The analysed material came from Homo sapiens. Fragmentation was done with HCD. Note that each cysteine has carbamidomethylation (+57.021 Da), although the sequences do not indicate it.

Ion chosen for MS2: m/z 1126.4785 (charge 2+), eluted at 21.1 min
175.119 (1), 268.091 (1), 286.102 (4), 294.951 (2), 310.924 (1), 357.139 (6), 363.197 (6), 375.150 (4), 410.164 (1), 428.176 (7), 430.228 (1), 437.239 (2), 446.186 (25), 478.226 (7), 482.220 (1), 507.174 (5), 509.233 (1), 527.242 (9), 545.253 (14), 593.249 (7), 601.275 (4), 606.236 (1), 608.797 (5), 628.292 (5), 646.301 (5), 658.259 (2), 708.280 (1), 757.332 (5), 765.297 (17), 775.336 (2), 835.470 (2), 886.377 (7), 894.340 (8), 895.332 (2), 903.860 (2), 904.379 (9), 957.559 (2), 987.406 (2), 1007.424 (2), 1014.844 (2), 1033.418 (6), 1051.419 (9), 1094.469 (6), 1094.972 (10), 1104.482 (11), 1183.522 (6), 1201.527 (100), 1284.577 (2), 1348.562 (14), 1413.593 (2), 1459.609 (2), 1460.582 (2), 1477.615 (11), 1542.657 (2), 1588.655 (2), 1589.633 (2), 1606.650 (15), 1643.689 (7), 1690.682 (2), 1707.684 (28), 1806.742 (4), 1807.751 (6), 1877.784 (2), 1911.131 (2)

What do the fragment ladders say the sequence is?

Precursor neutral mass is 2250.942 Da (m/z 1126.4785, charge state 2+).

Series: y; read from: C-terminus; start: water plus a proton (19.018):
y1 175.119: +156.101 = R
y3 363.197: +188.078 = a mass that would fit G + M, or S + T
y4 478.226: +115.029 = D
y5 593.249: +115.023 = D
y6 708.280: +115.031 = D
y7 765.297: +57.017 = G
y8 894.340: +129.043 = E
y9 1007.424: +113.084 = L/I
y10 1104.482: +97.058 = P
y11 1201.527: +97.045 = P
y12 1348.562: +147.035 = M(+15.99)
y13 1477.615: +129.053 = E
y14 1606.650: +129.035 = E
y15 1707.684: +101.034 = T
y16 1806.742: +99.058 = V
y17 1877.784: +71.042 = A
The last y ion falls 374.17 short of MH+, which corresponds to a gap of unknown composition

b-ion series, N-terminus onward, starting at 1.007 (a proton):
b(n) 375.150: +374.143 = a gap of unknown composition
b(n) 446.186: +71.036 = A
b(n) 545.253: +99.067 = V
b(n) 646.301: +101.048 = T
b(n) 775.336: +129.035 = E
b(n) 904.379: +129.043 = E
b(n) 1051.419: +147.040 = M(+15.99)

Together the steps give [gap 374.143]AVTEEM(ox)PPLEGDDD[gap 188.078]R, with each open stretch written as its mass. L = Leu or Ile.

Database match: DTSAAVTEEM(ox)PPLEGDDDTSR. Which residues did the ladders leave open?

The gap of 374.143 is DTSA, calculated 374.144.
The gap of 188.078 is TS, calculated 188.080.
Calculated mass 2250.943 Da; observed 2250.942 Da.

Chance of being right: 99%
Fragment ions: 175.119 y1, 286.102 b3-H2O, 357.139 b4-H2O, 363.197 y3, 375.150 b4, 428.176 b5-H2O, 437.239 internal PPLE, 446.186 b5, 478.226 y4, 507.174 internal TEEM(ox), 527.242 b6-H2O, 545.253 b6, 593.249 y5, 601.275 y11++, 628.292 b7-H2O, 646.301 b7, 708.280 y6, 757.332 b8-H2O, 765.297 y7, 775.336 b8, 886.377 b9-H2O, 894.340 y8, 904.379 b9, 1007.424 y9, 1033.418 b10-H2O, 1051.419 b10, 1094.469 parent-CH4SO++, 1094.972 parent-CH4SO++ M+1, 1104.482 y10, 1183.522 y11-H2O, 1201.527 y11, 1348.562 y12, 1459.609 y13-H2O, 1460.582 y13-NH3, 1477.615 y13, 1542.657 y14-CH4SO, 1588.655 y14-H2O, 1589.633 y14-NH3, 1606.650 y14, 1643.689 y15-CH4SO, 1690.682 y15-NH3, 1707.684 y15, 1806.742 y16, 1807.751 y16 M+1, 1877.784 y17